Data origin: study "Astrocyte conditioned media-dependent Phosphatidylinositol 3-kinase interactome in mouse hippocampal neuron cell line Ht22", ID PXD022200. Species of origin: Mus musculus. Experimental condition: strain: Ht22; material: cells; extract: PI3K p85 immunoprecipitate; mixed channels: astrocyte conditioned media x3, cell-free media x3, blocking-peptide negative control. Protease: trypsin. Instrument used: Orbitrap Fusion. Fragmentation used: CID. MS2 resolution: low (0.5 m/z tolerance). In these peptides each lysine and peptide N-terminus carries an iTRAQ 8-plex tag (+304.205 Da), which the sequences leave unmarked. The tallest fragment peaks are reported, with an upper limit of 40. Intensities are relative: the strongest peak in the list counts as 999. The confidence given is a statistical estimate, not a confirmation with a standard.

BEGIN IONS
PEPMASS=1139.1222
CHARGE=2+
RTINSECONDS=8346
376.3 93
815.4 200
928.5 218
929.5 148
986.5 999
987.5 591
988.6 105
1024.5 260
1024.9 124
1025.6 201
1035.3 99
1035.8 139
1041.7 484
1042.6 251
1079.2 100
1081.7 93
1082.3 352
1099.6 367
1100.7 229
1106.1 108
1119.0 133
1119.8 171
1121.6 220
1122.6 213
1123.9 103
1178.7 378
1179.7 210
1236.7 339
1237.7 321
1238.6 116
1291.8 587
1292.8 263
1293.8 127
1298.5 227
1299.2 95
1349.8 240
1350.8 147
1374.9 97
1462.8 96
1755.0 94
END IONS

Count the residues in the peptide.
16 amino acid residues.

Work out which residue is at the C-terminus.
R, that is, arginine.

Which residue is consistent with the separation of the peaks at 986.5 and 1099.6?
Gap of 113.1 observed, consistent with residue mass 113.1 for leucine or isoleucine (L/I).

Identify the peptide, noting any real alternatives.
AFYEILHLPNLTEEQR (confident, 99%)

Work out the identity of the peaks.
986.5 is y8 | 987.5 is y8 M+1 | 1291.8 is b8 | 1041.7 is b6 | 1178.7 is b7 | 1099.6 is y9 | 1236.7 is y10 | 1237.7 is y10 M+1 | 1292.8 is b8 M+1 | 1042.6 is b6 M+1 | 1349.8 is y11 | 1100.7 is y9 M+1 | 928.5 is b5 | 1179.7 is b7 M+1 | 815.4 is b4 | 929.5 is b5 M+1 | 1350.8 is y11 M+1 | 1462.8 is y12 | 1755.0 is y14 | 376.3 is b1 | 1081.7 is y9-H2O

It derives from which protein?
Immunoglobulin G-binding protein A (spa, P38507, Staphylococcus aureus), residues 281 to 296.

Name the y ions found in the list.
y8, y9, y10, y11, y12 and y14.